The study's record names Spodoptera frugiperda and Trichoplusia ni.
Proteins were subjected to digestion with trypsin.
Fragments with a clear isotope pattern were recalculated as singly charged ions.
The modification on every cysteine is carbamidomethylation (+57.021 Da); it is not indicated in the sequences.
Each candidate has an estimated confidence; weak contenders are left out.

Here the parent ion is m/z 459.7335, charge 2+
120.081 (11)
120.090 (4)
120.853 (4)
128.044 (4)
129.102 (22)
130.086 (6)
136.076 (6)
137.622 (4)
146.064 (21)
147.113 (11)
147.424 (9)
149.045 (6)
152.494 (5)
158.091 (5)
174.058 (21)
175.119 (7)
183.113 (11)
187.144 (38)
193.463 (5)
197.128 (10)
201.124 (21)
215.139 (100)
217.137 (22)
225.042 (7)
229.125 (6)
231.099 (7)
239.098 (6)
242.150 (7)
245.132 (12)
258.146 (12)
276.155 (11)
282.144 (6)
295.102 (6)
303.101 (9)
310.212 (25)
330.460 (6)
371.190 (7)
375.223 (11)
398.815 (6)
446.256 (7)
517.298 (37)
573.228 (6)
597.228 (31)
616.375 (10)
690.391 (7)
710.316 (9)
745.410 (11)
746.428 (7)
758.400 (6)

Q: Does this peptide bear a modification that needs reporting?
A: Yes, acetylation on the N-terminus.

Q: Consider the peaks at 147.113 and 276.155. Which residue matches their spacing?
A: The gap amounts to 129.042; the matching residue is glutamate (E) at residue mass 129.043.

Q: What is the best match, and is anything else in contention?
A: [+42.0106]-MEVAAVEK 0.99

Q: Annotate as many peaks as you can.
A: 129.102 y1-H2O, 130.086 y1-NH3, 146.064 a1, 147.113 y1, 174.058 b1, 242.150 VAA internal, 258.146 y2-H2O, 276.155 y2, 303.101 b2, 371.190 EVAA internal, 375.223 y3, 446.256 y4, 517.298 y5, 745.410 y7